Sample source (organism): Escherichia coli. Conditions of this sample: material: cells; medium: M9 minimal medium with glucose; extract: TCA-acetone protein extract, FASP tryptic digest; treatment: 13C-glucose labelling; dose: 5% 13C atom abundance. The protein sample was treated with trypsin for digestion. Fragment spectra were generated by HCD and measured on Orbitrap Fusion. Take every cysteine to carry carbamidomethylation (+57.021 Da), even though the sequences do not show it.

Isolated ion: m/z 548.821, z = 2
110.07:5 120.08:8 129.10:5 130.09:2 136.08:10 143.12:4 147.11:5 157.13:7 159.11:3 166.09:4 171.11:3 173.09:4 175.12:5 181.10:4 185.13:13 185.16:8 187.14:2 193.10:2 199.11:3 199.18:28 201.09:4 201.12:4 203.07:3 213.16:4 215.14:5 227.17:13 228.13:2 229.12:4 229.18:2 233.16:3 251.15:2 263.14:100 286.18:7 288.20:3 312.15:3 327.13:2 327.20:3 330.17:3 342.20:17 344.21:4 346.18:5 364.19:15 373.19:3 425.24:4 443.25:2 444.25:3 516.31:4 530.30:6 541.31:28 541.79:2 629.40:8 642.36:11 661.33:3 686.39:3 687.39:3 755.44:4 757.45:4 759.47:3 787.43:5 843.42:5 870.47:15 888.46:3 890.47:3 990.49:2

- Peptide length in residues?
  Its length is 10 residues.

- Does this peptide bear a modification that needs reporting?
  The answer is no.

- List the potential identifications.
  #1 LLDLTPPTAR (99%)

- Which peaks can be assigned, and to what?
  175.12 y1, 199.18 a2, 227.17 b2, 312.15 internal DLT-H2O, 330.17 internal DLT, 342.20 b3, 443.25 internal LDLT, 444.25 y4, 541.31 y5, 642.36 y6, 755.44 y7, 870.47 y8

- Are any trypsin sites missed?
  No missed cleavages.

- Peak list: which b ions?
  b2 and b3.

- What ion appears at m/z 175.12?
  That peak, m/z 175.12, is y1: the last residue (R), charge 1+.

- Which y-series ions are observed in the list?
  y1, y4, y5, y6, y7 and y8.